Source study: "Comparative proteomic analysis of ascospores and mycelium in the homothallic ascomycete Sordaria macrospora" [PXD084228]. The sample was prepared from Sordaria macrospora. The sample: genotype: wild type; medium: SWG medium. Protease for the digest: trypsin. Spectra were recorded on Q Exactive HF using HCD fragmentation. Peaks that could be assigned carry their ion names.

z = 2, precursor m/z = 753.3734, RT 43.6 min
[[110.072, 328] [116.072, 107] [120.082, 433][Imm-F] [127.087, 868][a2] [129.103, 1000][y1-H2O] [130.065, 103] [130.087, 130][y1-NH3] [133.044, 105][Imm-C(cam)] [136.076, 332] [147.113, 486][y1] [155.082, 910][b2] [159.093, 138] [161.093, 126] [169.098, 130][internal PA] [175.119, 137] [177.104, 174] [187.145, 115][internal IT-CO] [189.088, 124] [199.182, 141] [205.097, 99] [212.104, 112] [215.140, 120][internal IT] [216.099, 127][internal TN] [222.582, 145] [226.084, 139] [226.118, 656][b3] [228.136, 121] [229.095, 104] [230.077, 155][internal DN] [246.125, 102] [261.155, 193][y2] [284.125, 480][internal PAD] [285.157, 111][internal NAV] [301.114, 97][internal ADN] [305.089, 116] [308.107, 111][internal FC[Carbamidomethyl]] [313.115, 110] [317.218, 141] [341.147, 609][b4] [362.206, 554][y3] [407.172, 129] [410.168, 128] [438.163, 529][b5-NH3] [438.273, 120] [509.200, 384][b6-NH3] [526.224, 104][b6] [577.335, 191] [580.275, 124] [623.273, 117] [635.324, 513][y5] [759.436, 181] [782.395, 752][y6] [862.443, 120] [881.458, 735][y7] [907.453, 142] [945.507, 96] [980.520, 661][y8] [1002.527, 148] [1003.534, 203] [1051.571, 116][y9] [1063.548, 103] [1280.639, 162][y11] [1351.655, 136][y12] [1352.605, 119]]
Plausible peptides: {"GPADNAVVFC[Carbamidomethyl]ITNK": 0.99}
Error: -1.4 ppm
Intensity explained: 70%
Bonds covered: 11 of 13
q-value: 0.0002
Species: Sordaria macrospora
Neutral mass: 1504.732 Da
Order taken from the database: G1-P2, C10-I11